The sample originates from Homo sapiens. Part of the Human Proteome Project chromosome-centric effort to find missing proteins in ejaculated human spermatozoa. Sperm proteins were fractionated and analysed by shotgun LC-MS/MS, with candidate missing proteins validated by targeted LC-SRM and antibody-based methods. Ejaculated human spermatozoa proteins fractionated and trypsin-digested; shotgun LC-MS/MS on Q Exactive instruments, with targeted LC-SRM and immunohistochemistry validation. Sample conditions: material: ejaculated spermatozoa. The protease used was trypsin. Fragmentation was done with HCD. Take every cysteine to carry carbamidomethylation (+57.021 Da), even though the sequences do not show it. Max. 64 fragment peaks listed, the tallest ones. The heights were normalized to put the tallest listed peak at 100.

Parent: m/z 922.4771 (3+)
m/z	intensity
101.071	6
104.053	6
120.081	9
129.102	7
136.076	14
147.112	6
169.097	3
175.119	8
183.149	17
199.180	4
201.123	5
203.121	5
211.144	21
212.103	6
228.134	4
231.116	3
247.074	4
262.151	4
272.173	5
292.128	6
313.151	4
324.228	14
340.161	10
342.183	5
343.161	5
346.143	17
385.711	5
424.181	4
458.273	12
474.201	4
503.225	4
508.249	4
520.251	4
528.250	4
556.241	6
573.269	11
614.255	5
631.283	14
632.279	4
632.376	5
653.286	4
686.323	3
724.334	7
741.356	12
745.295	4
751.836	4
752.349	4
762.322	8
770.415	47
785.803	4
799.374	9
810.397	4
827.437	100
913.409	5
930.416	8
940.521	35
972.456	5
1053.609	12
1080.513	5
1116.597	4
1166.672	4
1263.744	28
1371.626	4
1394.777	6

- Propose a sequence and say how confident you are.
  VMDLNPAPNQYQMPLLLGPNTPVSR
How sure: 99%

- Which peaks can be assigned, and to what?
  m/z 175.119: y1
m/z 262.151: y2
m/z 458.273: y4
m/z 770.415: y7
m/z 385.711: y7^2+
m/z 827.437: y8
m/z 940.521: y9
m/z 1053.609: y10
m/z 1263.744: y12
m/z 632.376: y12^2+
m/z 1394.777: y13
m/z 231.116: b2
m/z 346.143: b3
m/z 573.269: b5
m/z 741.356: b7
m/z 1080.513: b10
m/z 1371.626: b12
m/z 556.241: b5-17
m/z 653.286: b6-17
m/z 724.334: b7-17
m/z 203.121: a2
m/z 169.097: internal PA
m/z 183.149: internal PL-28
m/z 211.144: internal PL
m/z 212.103: internal NP
m/z 228.134: internal LN
m/z 247.074: internal MD
m/z 292.128: internal QY
m/z 313.151: internal PNT
m/z 324.228: internal PLL
m/z 340.161: internal PNQ
m/z 342.183: internal MPL
m/z 343.161: internal DLN
m/z 474.201: internal MDLN
m/z 503.225: internal PNQY
m/z 508.249: internal PAPNQ
m/z 631.283: internal PNQYQ
m/z 762.322: internal PNQYQM
m/z 101.071: immonium Q
m/z 104.053: immonium M
m/z 136.076: immonium Y

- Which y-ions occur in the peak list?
  y1, y2, y4, y7, y8, y9, y10, y12 and y13.

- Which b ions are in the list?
  b2, b3, b5, b7, b10 and b12.

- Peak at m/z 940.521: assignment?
  m/z 940.521 is y9: the last 9 residues (LGPNTPVSR), charge 1+.

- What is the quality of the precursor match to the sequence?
  The computed m/z is 922.4753; the error is therefore +2.0 ppm.